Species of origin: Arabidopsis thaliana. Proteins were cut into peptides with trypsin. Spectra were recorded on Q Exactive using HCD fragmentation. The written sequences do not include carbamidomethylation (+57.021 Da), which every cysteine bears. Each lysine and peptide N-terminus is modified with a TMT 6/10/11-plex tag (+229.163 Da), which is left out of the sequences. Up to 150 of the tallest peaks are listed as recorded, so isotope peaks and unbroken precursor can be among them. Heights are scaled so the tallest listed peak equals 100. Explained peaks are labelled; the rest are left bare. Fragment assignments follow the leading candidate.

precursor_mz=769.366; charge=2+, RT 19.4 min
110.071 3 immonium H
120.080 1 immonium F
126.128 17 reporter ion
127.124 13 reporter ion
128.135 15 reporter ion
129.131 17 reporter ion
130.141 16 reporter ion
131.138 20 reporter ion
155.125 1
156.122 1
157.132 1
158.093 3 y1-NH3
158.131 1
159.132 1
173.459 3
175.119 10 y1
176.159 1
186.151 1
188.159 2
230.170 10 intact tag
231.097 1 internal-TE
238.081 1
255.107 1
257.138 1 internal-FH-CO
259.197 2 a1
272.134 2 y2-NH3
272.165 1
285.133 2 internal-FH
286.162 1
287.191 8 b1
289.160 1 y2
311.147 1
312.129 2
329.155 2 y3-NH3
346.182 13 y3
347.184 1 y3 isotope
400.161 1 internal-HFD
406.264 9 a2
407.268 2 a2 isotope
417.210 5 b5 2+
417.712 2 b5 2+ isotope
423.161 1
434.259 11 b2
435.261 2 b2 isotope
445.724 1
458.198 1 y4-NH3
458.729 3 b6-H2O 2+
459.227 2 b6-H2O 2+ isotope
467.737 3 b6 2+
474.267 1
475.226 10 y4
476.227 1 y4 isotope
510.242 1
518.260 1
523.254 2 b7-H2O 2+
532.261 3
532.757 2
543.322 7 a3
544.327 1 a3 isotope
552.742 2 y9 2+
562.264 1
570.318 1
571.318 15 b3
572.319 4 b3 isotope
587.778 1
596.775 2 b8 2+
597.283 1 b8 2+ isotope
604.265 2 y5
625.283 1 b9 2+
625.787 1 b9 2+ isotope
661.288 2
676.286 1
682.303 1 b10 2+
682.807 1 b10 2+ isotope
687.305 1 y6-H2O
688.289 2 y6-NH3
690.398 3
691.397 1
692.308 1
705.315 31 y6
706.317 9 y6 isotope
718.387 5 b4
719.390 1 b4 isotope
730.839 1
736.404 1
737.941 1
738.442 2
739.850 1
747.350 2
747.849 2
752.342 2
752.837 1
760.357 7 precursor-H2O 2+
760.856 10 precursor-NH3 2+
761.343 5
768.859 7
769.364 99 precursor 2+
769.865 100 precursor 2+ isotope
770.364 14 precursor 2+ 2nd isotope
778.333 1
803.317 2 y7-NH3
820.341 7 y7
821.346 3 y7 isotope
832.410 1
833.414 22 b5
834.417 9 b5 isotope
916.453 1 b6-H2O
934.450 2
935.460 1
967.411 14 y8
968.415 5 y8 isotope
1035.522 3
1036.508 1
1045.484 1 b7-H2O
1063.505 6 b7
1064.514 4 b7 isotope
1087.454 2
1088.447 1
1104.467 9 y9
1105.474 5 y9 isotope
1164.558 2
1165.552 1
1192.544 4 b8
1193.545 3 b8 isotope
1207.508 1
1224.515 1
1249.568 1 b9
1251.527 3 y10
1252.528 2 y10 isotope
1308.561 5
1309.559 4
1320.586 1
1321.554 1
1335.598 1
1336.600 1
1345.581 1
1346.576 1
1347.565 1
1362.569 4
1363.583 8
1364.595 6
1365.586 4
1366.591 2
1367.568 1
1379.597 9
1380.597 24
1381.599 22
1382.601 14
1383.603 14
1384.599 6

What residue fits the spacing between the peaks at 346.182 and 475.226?
Observed 129.044, residue mass 129.043, matched to glutamate (E).

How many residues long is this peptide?
The peptide has 11 residues.

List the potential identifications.
  GFHFDTEEGNR, almost certain

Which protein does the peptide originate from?
Trigger factor-like protein TIG, Chloroplastic (TIG, Q8S9L5), residues 300 to 310 (not unique: other genes encoding it, 1).